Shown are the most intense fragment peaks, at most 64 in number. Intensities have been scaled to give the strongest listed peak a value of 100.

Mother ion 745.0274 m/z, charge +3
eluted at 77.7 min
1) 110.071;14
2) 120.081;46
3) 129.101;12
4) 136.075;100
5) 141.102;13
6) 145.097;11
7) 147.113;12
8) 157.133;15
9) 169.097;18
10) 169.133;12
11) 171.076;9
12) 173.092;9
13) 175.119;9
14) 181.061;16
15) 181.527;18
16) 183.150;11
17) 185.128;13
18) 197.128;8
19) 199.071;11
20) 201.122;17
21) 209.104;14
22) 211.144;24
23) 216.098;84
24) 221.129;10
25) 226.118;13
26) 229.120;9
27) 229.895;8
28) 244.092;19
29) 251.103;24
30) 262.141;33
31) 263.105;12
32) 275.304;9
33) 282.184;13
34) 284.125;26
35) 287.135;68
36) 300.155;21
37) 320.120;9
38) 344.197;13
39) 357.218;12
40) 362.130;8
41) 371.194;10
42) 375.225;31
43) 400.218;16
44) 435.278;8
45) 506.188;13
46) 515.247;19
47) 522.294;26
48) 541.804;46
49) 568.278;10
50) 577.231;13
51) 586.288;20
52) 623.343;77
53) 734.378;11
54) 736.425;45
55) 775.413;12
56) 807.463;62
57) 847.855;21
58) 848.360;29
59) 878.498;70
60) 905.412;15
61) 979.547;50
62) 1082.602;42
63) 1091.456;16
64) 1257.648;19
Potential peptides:
- SQALDAFDGADYTAAITFLDK (99%)
Chemical formula: C100H149N23O35; Theoretical neutral mass: 2232.0586 Da; Mass error: +0.8 ppm; Cleavages seen: 17 of 20; Source protein: DnaJ homolog subfamily C member 3 (Dnajc3, Q91YW3); Organism: Mus musculus
Ions assigned:
mz,ion
120.081,imm(F)
129.101,y1-H2O
136.075,imm(Y)
145.097,int. TA-CO
147.113,y1
157.133,int. AL-CO
173.092,int. TA
185.128,int. AL
199.071,b2-NH3
201.122,int. LD-CO
216.098,b2
229.120,int. LD
244.092,int. DGA
262.141,y2
263.105,int. FD
287.135,b3
300.155,int. ALD
357.218,y3-H2O
371.194,int. ALDA
375.225,y3
400.218,b4
515.247,b5
522.294,y4
568.278,b6-H2O
586.288,b6
623.343,y5
736.425,y6
807.463,y7
878.498,y8
905.412,b9
979.547,y9
1091.456,b11
1257.648,y11

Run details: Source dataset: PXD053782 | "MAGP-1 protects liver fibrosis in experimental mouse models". The sample was taken from Mus musculus. Sample conditions: material: liver extracellular matrix scaffold; genotype: wild type (Mfap2+/+ littermate); treatment: carbon tetrachloride (CCl4) injection; time: 8 weeks of CCl4; extract: decellularized insoluble matrix, in-solution digest. The peptides come from proteins digested with trypsin. The peptide ions were fragmented by HCD; the mass spectrometer was LTQ Orbitrap Elite.